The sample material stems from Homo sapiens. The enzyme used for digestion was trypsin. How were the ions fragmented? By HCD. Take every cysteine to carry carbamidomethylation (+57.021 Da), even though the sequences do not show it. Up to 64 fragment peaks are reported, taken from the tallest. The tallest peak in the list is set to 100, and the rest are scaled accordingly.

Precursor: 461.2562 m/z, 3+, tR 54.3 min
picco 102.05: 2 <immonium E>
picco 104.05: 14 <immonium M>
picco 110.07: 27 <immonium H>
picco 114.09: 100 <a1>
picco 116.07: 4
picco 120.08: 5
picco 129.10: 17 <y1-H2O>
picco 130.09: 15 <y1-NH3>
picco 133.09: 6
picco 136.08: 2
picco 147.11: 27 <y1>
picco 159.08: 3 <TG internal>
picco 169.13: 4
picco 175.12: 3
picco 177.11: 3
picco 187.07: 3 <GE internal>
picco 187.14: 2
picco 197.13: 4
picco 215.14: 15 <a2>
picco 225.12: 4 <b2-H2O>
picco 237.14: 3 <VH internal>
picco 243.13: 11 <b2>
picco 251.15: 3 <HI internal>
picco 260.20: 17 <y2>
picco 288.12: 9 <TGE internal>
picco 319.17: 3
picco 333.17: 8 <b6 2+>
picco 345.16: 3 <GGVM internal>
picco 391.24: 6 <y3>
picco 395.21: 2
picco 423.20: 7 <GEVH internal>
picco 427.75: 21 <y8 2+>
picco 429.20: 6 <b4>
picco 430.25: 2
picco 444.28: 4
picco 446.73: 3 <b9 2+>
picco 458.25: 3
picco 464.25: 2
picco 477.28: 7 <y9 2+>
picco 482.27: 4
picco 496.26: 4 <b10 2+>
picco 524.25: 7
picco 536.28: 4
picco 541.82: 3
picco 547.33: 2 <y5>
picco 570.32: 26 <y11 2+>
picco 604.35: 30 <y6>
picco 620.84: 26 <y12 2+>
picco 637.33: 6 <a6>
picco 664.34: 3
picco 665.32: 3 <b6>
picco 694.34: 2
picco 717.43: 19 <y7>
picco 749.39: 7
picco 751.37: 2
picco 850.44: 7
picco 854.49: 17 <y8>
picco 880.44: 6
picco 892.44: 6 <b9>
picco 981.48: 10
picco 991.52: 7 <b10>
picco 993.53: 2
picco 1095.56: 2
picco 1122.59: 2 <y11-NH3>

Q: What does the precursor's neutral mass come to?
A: In daltons, 1380.747, from (m/z − 1.00728) × 3.

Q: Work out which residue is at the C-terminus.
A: Lysine, K.

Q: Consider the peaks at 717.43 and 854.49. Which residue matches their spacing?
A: The gap amounts to 137.06; the matching residue is histidine (H) at residue mass 137.06.

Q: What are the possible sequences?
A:
1. (+42.01)-VTGEVHIGGVMLK: 99%

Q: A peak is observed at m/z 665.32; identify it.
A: m/z 665.32 is assigned as b6, that is, the first 6 residues (VTGEVH), charge 1+.

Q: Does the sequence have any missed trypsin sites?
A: No site was missed.